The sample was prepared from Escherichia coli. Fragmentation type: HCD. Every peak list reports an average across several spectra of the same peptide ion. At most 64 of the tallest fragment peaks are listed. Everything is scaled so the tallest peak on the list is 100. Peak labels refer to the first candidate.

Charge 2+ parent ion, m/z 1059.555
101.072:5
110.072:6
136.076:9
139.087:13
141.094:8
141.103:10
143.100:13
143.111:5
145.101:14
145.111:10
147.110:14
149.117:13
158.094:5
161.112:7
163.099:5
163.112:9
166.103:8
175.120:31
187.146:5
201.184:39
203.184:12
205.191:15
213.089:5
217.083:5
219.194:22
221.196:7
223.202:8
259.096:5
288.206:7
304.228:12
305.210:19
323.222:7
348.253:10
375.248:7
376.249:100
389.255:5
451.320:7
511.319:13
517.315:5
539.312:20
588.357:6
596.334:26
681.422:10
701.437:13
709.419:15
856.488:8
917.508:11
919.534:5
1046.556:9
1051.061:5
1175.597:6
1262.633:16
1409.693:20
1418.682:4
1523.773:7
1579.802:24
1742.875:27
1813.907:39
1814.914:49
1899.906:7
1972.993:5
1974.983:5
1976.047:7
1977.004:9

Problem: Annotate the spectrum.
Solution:
ion	m/z
y1 +R	175.120
y2 +L	288.206
y3 +T	389.255
y4 +Q	517.315
y5 +A	588.357
y6 +L	701.437
y8 +SE	917.508
y9 +E	1046.556
y10 +E	1175.597
y11 +S	1262.633
y12 +F	1409.693
y14 +GL	1579.802
y15 +Y	1742.875
b1 +[iTRAQ8plex]-A	376.249
b2 +Y	539.312
b3 +G	596.334
b4 +L	709.419
b5 +F	856.488
y1-NH3	158.094
b14-NH3	1813.907
a1	348.253
a2	511.319
a4	681.422
precursor-NH3 2+	1051.061
internal-SE	217.083
internal-EE	259.096
imm. Q	101.072
imm. Y	136.076
tag ion	305.210
b14-NH3 isotope	1814.914

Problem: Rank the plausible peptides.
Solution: [iTRAQ8plex]-AYGLFSEESELAQTLR (confidence 0.99)